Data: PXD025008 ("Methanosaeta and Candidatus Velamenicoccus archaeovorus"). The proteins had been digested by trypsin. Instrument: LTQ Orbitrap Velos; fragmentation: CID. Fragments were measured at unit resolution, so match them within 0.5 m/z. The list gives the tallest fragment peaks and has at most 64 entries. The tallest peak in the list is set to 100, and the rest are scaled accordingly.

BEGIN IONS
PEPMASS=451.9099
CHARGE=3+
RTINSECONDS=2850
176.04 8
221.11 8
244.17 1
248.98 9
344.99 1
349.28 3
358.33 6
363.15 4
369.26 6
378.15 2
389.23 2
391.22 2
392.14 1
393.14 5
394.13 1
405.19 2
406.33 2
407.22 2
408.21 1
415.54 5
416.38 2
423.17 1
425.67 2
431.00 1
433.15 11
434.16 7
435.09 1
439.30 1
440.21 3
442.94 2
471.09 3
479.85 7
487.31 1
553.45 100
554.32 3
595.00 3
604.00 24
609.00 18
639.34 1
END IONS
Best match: FTFQDVEAIKR (almost certain)
Elemental formula: C62H96N16O18
Precursor mass error: -0.7 ppm
Share of listed intensity explained: 59%
Bond coverage: 4 of 10
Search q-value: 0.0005
Precursor neutral mass: 1352.708 Da
Ions assigned:
553.45	y9^2
604.00	y10^2
248.98	b2
221.11	a2
479.85	y8^2
358.33	y6^2